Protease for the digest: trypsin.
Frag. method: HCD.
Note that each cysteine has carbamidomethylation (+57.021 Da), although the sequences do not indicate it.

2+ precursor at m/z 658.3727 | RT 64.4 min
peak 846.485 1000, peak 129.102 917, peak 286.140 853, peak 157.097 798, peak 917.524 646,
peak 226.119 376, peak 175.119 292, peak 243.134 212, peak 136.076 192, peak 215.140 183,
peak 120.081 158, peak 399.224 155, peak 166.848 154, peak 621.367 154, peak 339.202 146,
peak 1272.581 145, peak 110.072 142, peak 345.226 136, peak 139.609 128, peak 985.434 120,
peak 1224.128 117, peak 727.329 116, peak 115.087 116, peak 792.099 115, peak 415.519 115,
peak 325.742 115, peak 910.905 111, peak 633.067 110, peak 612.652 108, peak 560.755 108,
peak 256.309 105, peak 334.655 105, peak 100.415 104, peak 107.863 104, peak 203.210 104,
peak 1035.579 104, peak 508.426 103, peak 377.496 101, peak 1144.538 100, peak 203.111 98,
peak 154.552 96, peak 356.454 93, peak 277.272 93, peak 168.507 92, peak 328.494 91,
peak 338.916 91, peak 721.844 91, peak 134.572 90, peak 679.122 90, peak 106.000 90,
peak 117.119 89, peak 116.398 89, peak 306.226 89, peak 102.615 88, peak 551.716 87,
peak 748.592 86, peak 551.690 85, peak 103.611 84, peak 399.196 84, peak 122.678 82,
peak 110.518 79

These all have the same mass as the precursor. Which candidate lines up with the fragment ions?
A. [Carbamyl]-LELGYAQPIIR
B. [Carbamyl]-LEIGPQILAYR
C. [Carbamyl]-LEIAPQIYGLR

[Carbamyl]-LEIAPQIYGLR (C). Matched ions (b and y): 5 for A, 5 for B and 8 for C.

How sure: very strong, 99%
Interpreted peaks: 175.119 = y1 +R | 345.226 = y3 +GL | 621.367 = y5 +IY | 846.485 = y7 +PQ | 917.524 = y8 +A | 157.097 = b1 +[Carbamyl]-L | 286.140 = b2 +E | 399.224 = b3 +I | 129.102 = a1 | 215.140 = internal EI-CO | 226.119 = internal PQ | 243.134 = internal EI | 339.202 = internal PQI | 136.076 = imm(Y)